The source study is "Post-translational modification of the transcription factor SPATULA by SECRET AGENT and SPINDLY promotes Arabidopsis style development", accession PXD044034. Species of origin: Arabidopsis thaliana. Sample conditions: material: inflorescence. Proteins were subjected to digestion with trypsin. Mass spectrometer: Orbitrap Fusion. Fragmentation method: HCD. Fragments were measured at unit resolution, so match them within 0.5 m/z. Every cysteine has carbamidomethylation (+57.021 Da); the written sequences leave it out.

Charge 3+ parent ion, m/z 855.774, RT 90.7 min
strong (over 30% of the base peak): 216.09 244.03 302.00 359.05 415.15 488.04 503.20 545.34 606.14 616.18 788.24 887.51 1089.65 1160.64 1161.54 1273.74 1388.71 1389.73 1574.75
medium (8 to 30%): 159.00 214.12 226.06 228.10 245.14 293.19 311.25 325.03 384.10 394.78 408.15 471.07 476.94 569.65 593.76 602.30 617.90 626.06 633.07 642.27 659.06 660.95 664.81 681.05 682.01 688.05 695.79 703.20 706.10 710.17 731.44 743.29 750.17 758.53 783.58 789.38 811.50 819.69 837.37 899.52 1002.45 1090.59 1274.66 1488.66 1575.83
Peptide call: NEDEYVQLSVDLASDVTALSKLR
Posterior probability: 0.99
Calculated mass: 2564.2970 Da; Share of listed intensity explained: 55%; Bonds covered: 14 of 22; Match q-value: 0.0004; Measured neutral mass: 2564.300 Da; Residues whose order the peaks leave open: N1-E2, Y5-V6, Q7-L8, S9-V10, T17-A18, S20-R23
Annotated peaks: 216.09: a2; 226.06: b2-H2O; 244.03: b2; 359.05: b3; 394.78: y7(2+); 471.07: b4-NH3; 488.04: b4; 503.20: y4; 545.34: y10(2+); 606.14: y17(3+); 616.18: y5; 633.07: b5-H2O or y18-H2O(3+); 703.20: b12(2+); 750.17: b6; 788.24: y7 or y15(2+); 887.51: y8; 899.52: y17-H2O(2+); 1002.45: y9; 1089.65: y10; 1090.59: y10 isotope; 1160.64: y11; 1273.74: y12; 1274.66: y12 isotope; 1388.71: y13; 1389.73: y13 isotope; 1574.75: y15; 1575.83: y15 isotope